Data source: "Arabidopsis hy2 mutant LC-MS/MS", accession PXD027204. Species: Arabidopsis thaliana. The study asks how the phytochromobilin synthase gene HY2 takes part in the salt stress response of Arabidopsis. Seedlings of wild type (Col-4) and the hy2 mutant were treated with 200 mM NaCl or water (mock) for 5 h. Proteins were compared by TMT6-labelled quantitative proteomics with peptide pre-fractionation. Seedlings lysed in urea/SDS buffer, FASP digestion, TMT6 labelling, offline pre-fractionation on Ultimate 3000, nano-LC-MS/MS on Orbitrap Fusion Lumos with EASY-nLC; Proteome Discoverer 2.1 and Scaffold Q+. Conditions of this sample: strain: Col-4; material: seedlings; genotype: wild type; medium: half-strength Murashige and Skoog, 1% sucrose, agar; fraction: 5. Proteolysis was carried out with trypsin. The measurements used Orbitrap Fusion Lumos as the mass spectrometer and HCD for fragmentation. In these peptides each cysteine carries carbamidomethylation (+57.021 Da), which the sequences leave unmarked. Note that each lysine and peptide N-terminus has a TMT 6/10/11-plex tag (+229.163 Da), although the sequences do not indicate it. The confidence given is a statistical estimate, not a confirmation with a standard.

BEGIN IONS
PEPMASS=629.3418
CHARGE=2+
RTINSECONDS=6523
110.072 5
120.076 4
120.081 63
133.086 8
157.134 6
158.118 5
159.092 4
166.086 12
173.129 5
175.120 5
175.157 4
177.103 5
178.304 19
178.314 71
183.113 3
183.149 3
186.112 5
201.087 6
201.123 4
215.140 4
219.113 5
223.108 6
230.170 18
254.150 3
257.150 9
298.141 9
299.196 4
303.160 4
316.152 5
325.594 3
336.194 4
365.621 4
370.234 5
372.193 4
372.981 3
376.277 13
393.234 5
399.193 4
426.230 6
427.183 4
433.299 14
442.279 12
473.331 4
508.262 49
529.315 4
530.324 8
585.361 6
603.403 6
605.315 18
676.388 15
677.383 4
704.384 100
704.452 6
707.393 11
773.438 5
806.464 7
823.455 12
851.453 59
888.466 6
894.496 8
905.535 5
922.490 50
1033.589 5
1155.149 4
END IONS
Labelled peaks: imm(F) 120.08, y1+ 166.09, int(FA) 219.11, y2+ 223.11, tag ion 230.17, y3+ 336.19, b1+ 393.23, b2+ 508.26, b3+ 605.32, a4+ 676.39, b4+ 704.38, a5+ 823.46, b5+ 851.45, a6+ 894.50, b6+ 922.49
Proposed sequence: YDPVFALGF (secure)
PTMs: only the fixed ones | Formula: C60[13C]4H89N10[15N]O15 | Calculated monoisotopic mass: 1256.6644 Da | Backbone bonds with an ion: 8 of 8 | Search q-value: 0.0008 | Neutral mass: 1256.669 Da | Termini: one end was not made by the enzyme | Order not shown by the fragments: none